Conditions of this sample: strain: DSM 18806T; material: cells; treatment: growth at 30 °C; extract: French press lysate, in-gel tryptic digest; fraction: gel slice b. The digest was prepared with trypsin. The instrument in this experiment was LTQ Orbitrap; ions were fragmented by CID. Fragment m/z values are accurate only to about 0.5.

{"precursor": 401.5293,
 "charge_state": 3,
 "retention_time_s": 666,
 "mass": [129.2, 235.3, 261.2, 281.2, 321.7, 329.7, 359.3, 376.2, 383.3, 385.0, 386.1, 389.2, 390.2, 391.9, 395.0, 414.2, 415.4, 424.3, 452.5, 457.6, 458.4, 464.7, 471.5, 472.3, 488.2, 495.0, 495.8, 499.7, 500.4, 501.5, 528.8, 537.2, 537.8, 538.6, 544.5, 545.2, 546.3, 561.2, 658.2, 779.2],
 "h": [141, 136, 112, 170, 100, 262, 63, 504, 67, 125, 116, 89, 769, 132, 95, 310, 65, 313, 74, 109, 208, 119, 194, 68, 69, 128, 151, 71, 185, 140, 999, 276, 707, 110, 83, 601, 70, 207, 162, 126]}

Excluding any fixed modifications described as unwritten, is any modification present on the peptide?
No, none.

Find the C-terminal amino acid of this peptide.
It is lysine (K).

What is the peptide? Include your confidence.
ARGEMPHYGGK
Est. probability: 99%

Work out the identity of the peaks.
261.2 y3 | 424.3 y4 | 561.2 y5 | 281.2 y5²⁺ | 658.2 y6 | 329.7 y6²⁺ | 488.2 y9²⁺ | 414.2 b4 | 545.2 b5 | 321.7 b6²⁺ | 779.2 b7 | 390.2 b7²⁺ | 471.5 b8²⁺ | 500.4 b9²⁺ | 528.8 b10²⁺ | 415.4 b4+i | 546.3 b5+i